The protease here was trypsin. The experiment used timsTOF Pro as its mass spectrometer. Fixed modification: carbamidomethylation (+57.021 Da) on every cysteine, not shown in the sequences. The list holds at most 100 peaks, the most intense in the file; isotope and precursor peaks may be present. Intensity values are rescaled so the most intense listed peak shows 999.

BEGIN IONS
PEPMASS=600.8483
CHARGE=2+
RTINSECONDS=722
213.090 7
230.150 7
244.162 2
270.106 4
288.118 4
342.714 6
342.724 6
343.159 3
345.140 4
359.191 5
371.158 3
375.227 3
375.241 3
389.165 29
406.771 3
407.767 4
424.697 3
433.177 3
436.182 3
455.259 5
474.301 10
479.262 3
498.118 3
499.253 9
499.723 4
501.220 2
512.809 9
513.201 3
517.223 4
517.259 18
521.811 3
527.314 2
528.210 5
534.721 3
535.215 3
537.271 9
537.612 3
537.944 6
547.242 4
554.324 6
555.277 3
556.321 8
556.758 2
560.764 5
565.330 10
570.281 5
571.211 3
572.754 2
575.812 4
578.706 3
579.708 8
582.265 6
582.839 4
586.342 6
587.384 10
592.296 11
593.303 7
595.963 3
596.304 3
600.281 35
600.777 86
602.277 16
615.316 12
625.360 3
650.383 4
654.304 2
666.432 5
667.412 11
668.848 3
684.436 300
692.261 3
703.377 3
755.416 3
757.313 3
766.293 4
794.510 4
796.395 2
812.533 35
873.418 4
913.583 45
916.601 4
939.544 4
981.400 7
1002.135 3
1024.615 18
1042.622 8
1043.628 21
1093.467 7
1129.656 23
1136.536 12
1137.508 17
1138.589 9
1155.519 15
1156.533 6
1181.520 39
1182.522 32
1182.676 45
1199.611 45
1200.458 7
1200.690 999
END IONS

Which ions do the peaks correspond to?
474.301 -> y4 | 587.384 -> y5 +L | 684.436 -> y6 +P | 342.724 -> y6++ | 812.533 -> y7 +K | 406.771 -> y7++ | 913.583 -> y8 +T | 1042.622 -> y9 +E | 521.811 -> y9++ | 1129.656 -> y10 +S | 565.330 -> y10++ | 288.118 -> b3 +ASE | 389.165 -> b4 +T | 517.259 -> b5 +K | 939.544 -> b9 | 666.432 -> y6-H2O | 667.412 -> y6-NH3 | 1024.615 -> y9-H2O | 512.809 -> y9-H2O++ | 556.321 -> y10-H2O++ | 270.106 -> b3-H2O | 371.158 -> b4-H2O | 499.253 -> b5-H2O | 596.304 -> b6-H2O | 1200.690 -> precursor | 359.191 -> internal ETK

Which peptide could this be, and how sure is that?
{"ASETKPLVISR": 0.99}

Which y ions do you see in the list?
y4, y5, y6, y7, y8, y9 and y10.

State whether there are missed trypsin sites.
No site was missed.